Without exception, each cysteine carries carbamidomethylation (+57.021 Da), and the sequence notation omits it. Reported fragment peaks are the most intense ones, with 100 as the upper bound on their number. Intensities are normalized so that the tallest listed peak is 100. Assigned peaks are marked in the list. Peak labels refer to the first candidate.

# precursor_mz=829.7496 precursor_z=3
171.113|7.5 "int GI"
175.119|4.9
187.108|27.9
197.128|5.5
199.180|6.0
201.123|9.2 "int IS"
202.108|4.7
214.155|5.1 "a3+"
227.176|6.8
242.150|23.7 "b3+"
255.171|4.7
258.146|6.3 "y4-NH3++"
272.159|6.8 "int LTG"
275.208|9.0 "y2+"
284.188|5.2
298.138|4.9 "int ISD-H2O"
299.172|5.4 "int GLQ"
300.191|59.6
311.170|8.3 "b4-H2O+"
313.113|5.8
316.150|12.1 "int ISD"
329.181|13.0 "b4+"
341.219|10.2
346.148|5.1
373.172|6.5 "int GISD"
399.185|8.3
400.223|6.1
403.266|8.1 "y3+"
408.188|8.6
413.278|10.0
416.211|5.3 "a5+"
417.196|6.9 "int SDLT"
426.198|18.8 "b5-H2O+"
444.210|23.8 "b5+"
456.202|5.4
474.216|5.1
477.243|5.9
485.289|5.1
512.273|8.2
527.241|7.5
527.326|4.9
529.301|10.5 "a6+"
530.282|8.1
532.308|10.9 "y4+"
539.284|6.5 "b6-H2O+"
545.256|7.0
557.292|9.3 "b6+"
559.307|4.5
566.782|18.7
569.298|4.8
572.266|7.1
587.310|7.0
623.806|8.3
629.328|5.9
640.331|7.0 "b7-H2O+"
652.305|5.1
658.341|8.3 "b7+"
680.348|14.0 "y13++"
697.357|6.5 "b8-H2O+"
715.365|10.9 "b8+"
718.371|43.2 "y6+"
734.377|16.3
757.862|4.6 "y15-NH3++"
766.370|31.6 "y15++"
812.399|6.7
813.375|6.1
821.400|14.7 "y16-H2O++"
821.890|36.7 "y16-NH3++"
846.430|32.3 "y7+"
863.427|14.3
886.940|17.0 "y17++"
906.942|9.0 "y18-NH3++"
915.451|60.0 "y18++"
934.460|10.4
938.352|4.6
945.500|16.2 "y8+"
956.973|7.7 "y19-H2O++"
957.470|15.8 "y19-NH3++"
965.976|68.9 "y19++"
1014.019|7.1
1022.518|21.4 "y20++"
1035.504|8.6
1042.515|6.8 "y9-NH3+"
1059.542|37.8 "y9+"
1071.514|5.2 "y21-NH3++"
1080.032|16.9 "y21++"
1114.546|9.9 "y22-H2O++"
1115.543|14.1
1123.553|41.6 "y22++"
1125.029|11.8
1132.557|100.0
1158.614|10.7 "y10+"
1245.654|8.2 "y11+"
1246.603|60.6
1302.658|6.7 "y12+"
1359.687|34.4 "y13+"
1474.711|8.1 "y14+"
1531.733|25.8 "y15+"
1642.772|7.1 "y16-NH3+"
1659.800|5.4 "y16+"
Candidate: AGISDLTGLQGDGGSVNVQGEEQKK
Reliability: near certain
Elemental formula: C102H171N31O41
Error: +0.8 ppm
Matched intensity: 61%
Bond coverage: 20 of 24
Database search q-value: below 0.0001
Organism: Ectocarpus siliculosus
Stretches of unproven order: A1-I3, G20-E21
Likely interfering peptide: SVLINPTAEGSLSQSR/2 at m/z 829.94, with 175.119 y1+ | 187.108 b2+ | 300.191 b3+ | 413.278 b4+ | 477.243 y4+ | 734.377 y7+ | 863.427 y8+ | 934.460 y9+ | 1035.504 y10+ | 1132.557 y11+ | 1246.603 y12+

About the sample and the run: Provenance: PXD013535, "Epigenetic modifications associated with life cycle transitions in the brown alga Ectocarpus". The analysed material came from Ectocarpus siliculosus. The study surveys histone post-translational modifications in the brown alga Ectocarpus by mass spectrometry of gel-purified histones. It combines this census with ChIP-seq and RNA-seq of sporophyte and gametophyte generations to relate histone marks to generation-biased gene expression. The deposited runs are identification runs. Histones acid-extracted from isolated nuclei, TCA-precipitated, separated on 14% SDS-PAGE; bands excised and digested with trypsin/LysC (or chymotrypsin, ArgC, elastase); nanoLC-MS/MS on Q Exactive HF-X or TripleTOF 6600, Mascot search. Recorded for this sample: strain: Ec32; material: histones from isolated nuclei; extract: acid-extracted histones, SDS-PAGE gel band, protease digest. Enzymatic digestion was performed using trypsin. The spectra come from Q Exactive HF-X, and fragmentation was by HCD.